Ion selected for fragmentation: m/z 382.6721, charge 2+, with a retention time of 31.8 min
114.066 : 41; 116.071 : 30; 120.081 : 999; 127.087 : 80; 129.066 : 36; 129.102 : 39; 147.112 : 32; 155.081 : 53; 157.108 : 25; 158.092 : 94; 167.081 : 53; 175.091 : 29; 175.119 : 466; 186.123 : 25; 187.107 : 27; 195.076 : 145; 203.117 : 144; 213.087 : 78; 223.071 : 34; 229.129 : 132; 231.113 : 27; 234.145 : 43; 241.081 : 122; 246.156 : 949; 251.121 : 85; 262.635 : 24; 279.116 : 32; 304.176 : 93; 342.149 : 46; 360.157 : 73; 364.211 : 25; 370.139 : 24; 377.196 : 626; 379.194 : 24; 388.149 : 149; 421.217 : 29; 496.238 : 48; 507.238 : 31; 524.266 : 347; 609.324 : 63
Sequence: [Gln->pyro-Glu]-QEFMAR
P(correct): 95%
Lower-ranked matches: n/a
Calculated mass: 763.3323 Da
Precursor mass error: -3.5 ppm
Protein: Kelch-like protein 2 (KLHL2, O95198)
Protein positions: 235-240
Measured neutral mass: 763.330 Da
Peaks accounted for: immonium F (120.081) | y1-H2O (157.108) | y1-NH3 (158.092) | y1 (175.119) | a2 (213.087) | b2-H2O (223.071) | y2-NH3 (229.129) | b2 (241.081) | y2 (246.156) | int(FM-CO) (251.121) | y4^2 (262.635) | int(FM) (279.116) | a3 (360.157) | b3-H2O (370.139) | y3 (377.196) | b3 (388.149) | y4-NH3 (507.238) | y4 (524.266)

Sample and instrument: organism=Homo sapiens. Protease used: trypsin. These are HCD spectra.